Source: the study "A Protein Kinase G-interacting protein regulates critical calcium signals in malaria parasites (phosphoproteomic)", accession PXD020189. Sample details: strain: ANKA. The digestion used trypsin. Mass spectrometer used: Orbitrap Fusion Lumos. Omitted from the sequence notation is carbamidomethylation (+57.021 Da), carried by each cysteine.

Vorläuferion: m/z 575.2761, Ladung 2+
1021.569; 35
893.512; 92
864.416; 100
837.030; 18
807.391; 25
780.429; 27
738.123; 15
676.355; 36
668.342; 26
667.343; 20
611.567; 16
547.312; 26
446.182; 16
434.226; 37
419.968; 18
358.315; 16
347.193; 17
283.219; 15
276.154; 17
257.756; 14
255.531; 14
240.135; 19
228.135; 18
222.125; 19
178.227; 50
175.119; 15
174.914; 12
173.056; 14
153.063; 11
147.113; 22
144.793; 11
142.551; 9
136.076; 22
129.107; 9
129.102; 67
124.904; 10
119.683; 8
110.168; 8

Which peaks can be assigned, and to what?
{"147.113": "y1", "276.154": "y2", "347.193": "y3", "434.226": "y4", "547.312": "y5", "676.355": "y6", "807.391": "y7", "864.416": "y8", "173.056": "b2", "129.102": "y1-H2O"}

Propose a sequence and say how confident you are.
GDLGMEISAEK (0.99)

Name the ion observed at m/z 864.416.
The signal at m/z 864.416 corresponds to y8, namely the last 8 residues (GMEISAEK), charge 1+.

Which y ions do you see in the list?
y1, y2, y3, y4, y5, y6, y7 and y8.

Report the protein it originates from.
Pyruvate kinase (PBANKA_1125600, A0A509AKT1), residues 280 to 290.

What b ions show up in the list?
b2.